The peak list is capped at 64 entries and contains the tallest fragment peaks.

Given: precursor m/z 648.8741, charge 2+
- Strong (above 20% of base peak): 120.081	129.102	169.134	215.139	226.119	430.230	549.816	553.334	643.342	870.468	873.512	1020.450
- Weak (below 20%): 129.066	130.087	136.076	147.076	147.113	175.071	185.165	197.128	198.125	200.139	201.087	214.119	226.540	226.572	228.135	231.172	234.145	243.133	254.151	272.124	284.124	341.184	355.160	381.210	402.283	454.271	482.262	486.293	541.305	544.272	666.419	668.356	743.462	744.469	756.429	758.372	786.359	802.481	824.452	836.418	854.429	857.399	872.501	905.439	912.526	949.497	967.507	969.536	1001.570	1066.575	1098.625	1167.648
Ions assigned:
231.172 y(2)
243.133 b(2)
854.429 b(8)
967.507 b(9)
1066.575 b(10)
381.210 b(4)-H2O
836.418 b(8)-H2O
949.497 b(9)-H2O
215.139 a(2)
Best match: EIGVDPKDIVLV
Confidence in the match: 70%

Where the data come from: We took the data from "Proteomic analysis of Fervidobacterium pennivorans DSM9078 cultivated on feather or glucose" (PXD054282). Organism of origin: Fervidobacterium pennivorans DSM 9078. Proteins were subjected to digestion with trypsin. Data acquired on Orbitrap Exploris 480.